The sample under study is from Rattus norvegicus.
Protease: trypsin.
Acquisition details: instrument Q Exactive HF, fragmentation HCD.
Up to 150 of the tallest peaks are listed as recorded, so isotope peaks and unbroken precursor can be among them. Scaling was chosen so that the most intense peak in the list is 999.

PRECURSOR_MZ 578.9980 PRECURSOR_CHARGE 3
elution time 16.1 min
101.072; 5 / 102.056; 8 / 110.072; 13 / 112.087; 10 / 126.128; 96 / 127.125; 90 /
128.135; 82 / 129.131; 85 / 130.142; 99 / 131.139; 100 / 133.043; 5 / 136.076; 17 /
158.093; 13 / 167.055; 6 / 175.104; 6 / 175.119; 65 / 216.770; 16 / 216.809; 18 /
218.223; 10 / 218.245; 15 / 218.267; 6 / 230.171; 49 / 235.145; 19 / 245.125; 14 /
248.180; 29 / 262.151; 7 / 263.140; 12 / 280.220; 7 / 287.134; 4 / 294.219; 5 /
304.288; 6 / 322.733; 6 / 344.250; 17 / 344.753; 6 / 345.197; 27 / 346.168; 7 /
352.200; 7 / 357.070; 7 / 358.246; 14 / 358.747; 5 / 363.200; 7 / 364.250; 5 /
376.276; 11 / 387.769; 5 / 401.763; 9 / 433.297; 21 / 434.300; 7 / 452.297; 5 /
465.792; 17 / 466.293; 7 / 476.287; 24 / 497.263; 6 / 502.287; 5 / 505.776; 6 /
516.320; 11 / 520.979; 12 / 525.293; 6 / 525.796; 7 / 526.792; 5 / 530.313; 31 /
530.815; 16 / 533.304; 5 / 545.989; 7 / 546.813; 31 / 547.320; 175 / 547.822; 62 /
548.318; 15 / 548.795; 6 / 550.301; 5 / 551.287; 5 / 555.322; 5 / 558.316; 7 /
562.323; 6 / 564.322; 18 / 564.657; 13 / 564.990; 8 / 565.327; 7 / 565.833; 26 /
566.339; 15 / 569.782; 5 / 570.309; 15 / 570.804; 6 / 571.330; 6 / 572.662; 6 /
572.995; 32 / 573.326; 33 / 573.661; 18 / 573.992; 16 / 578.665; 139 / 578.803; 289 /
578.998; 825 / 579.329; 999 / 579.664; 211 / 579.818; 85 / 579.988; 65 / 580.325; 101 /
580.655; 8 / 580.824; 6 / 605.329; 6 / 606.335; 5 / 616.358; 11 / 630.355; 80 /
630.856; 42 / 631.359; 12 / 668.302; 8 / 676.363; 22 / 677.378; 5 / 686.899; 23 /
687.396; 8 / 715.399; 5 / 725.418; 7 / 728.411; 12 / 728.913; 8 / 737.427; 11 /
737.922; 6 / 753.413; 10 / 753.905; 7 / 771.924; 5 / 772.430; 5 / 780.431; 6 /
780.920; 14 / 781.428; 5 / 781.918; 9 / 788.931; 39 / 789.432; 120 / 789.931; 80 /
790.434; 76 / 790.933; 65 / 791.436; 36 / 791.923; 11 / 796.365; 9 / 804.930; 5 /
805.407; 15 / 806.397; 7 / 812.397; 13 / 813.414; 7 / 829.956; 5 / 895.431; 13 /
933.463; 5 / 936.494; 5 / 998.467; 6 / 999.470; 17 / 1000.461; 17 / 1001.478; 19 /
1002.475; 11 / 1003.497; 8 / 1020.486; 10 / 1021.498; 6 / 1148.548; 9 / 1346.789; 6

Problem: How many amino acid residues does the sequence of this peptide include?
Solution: It has 12 residues.

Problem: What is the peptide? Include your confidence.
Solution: [+229.1629]-K[+229.1629]GASQEAEITSR
Match confidence: firm

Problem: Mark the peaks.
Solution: 101.072 -> Q immonium, 102.056 -> E immonium, 112.087 -> R-NH3 immonium, 126.128 -> tag reporter, 127.125 -> tag reporter, 128.135 -> tag reporter, 129.131 -> tag reporter, 130.142 -> tag reporter, 131.139 -> tag reporter, 158.093 -> y1-NH3+, 175.119 -> y1+, 230.171 -> whole tag, 245.125 -> y2-NH3+, 262.151 -> y2+, 287.134 -> int. ASQ, 294.219 -> b1++, 322.733 -> b2++, 346.168 -> y3-NH3+, 358.246 -> b3++, 358.747 -> b3++ isotope, 363.200 -> y3+, 401.763 -> b4++, 465.792 -> b5++, 466.293 -> b5++ isotope, 476.287 -> y4+, 530.313 -> b6++, 530.815 -> b6++ isotope, 565.833 -> b7++, 566.339 -> b7++ isotope, 572.995 -> p-H2O+++, 573.326 -> p-H2O+++ isotope, 573.661 -> p-H2O+++ 2nd isotope, 573.992 -> p-H2O+++ 3rd isotope, 578.998 -> p+++, 579.329 -> p+++ isotope, 579.664 -> p+++ 2nd isotope, 605.329 -> y5+, 630.355 -> b8++, 630.856 -> b8++ isotope, 631.359 -> b8++ 2nd isotope, 676.363 -> y6+, 686.899 -> b9++, 687.396 -> b9++ isotope, 728.411 -> b10-H2O++, 728.913 -> b10-H2O++ isotope, 737.427 -> b10++, 737.922 -> b10++ isotope, 771.924 -> b11-H2O++, 772.430 -> b11-H2O++ isotope, 805.407 -> y7+, 933.463 -> y8+, 1020.486 -> y9+, 1021.498 -> y9+ isotope, 1148.548 -> y11+